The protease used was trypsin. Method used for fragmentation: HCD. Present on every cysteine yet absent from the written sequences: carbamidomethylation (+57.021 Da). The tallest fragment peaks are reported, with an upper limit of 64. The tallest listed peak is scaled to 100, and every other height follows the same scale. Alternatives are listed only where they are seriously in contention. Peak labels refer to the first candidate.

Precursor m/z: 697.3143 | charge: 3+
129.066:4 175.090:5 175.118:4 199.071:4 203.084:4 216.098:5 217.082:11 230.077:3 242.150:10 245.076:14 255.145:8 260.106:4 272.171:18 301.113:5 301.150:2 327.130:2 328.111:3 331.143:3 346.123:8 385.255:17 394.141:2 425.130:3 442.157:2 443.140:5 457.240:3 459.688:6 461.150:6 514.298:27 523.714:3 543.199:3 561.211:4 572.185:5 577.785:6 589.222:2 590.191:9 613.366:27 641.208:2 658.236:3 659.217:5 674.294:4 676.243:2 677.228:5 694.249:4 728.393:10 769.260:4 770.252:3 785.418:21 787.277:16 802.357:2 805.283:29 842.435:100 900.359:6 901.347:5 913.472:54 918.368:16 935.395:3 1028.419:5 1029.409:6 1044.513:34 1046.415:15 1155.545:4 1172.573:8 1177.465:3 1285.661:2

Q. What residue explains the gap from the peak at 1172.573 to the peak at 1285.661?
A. It works out to 113.088, which fits leucine or isoleucine (L/I) (residue mass 113.084).

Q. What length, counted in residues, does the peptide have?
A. Length: 19 residues.

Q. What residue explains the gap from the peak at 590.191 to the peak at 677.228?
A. They sit 87.037 apart, and that matches serine (S) (residue mass 87.032).

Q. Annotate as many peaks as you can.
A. 175.118 -> y1 +R; 272.171 -> y2 +P; 385.255 -> y3 +L; 514.298 -> y4 +E; 613.366 -> y5 +V; 728.393 -> y6 +D; 785.418 -> y7 +G; 842.435 -> y8 +G; 913.472 -> y9 +A; 457.240 -> y9++; 1044.513 -> y10 +M; 1172.573 -> y11 +Q; 1285.661 -> y12 +I; 245.076 -> b2 +N[Deamidated]E; 346.123 -> b3 +T; 461.150 -> b4 +D; 590.191 -> b5 +E; 677.228 -> b6 +S; 805.283 -> b7 +Q; 918.368 -> b8 +I; 1177.465 -> b10 +QM; 255.145 -> y2-NH3; 1155.545 -> y11-NH3; 577.785 -> y11-H2O++; 328.111 -> b3-H2O; 443.140 -> b4-H2O; 572.185 -> b5-H2O; 659.217 -> b6-H2O; 787.277 -> b7-H2O; 900.359 -> b8-H2O; 901.347 -> b8-NH3; 1028.419 -> b9-H2O; 1029.409 -> b9-NH3; 217.082 -> a2; 129.066 -> internal AG; 175.090 -> internal MA-CO; 203.084 -> internal MA; 216.098 -> internal SQ; 230.077 -> internal GGD; 242.150 -> internal QI; 260.106 -> internal QM; 301.113 -> internal AGGD; 331.143 -> internal QMA

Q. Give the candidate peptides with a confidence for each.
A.
1) N[Deamidated]ETDESQIQMAGGDVELPR - firm

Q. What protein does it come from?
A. Complexin-3 (CPLX3, Q8WVH0), residues 85 to 103.

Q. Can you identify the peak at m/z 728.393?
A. At m/z 728.393: y6, corresponding to the last 6 residues (DVELPR), charge 1+.